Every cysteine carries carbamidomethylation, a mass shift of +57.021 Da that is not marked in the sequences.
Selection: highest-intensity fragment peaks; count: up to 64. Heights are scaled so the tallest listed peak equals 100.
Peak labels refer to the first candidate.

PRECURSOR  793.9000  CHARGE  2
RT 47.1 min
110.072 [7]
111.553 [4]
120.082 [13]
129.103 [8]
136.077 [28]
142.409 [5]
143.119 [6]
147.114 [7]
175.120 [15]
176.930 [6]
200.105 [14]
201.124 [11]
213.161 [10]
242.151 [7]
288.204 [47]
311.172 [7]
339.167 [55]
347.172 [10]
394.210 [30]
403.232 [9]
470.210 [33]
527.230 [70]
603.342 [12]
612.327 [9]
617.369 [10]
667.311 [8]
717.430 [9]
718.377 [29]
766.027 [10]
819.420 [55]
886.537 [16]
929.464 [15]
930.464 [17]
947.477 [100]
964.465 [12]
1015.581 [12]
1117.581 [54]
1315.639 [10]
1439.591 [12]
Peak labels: 175.120 [y1], 288.204 [y2], 403.232 [y3], 603.342 [y5], 718.377 [y6], 819.420 [y7], 947.477 [y8], 1117.581 [y10], 339.167 [b3], 470.210 [b4], 527.230 [b5], 929.464 [y8-H2O], 930.464 [y8-NH3], 311.172 [a3], 201.124 [internal-SI], 242.151 [internal-IQ]
Proposed peptide: (pyro)-QNLMGIQTDSIDLR
Probability: 0.99
Modified residues: cyclisation to pyroglutamate on the N-terminus; Monoisotopic mass: 1585.7770 Da; Error: +5.3 ppm; Cleavages seen: 10 of 13; Observed mass: 1585.785 Da; Order not shown by the fragments: Q1-L3, S10-I11

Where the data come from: Derived from Homo sapiens. Protease for the digest: trypsin. Fragmentation = HCD.